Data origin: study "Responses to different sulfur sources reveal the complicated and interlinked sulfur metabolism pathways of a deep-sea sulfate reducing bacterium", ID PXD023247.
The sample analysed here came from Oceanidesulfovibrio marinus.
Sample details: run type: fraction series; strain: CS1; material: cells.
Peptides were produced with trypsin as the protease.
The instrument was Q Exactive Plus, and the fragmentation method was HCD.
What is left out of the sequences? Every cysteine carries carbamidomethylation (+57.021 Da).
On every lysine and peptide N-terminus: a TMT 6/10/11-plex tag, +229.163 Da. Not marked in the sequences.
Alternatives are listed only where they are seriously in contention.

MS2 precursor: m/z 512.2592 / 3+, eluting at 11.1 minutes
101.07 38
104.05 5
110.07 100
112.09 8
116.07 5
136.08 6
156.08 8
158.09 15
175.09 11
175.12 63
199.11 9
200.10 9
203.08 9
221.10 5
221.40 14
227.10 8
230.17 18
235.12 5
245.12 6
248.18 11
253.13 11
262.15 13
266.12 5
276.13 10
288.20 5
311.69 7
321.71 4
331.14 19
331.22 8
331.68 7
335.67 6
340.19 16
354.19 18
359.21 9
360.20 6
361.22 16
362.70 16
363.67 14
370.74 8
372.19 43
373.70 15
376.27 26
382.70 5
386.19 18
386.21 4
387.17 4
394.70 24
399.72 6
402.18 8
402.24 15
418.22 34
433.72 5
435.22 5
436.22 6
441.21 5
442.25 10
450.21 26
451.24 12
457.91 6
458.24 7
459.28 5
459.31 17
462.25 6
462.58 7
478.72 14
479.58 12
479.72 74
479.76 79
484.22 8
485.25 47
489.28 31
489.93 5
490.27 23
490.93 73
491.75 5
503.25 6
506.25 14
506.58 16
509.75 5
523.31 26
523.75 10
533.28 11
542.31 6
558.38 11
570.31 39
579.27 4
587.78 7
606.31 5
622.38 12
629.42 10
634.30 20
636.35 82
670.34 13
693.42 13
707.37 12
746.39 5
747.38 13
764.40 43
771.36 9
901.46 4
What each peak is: 175.12 (y1), 262.15 (y2), 361.22 (y3), 489.28 (y4), 636.35 (y5), 764.40 (y6), 382.70 (y6++), 901.46 (y7), 451.24 (y7++), 359.21 (b1), 506.25 (b2), 634.30 (b3), 771.36 (b4), 386.19 (b4++), 450.21 (b5++), 523.75 (b6++), 587.78 (b7++), 158.09 (y1-NH3), 245.12 (y2-NH3), 746.39 (y6-H2O), 747.38 (y6-NH3), 373.70 (y6-H2O++), 442.25 (b2-CH4SO), 570.31 (b3-CH4SO), 707.37 (b4-CH4SO), 441.21 (b5-H2O++), 579.27 (b7-NH3++), 331.22 (a1), 606.31 (a3), 490.93 (precursor-CH4SO+++), 506.58 (precursor-NH3+++), 101.07 (imm. Q), 104.05 (imm. M), 110.07 (imm. H), 112.09 (imm. R-NH3), 230.17 (cleaved tag)
Sequence: EM(ox)QHQFQVSR [99%]
Modifications: oxidation on M2
Error: -0.2 ppm
Bond coverage: 9 of 9
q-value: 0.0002
Order not fixed by the main ion series: none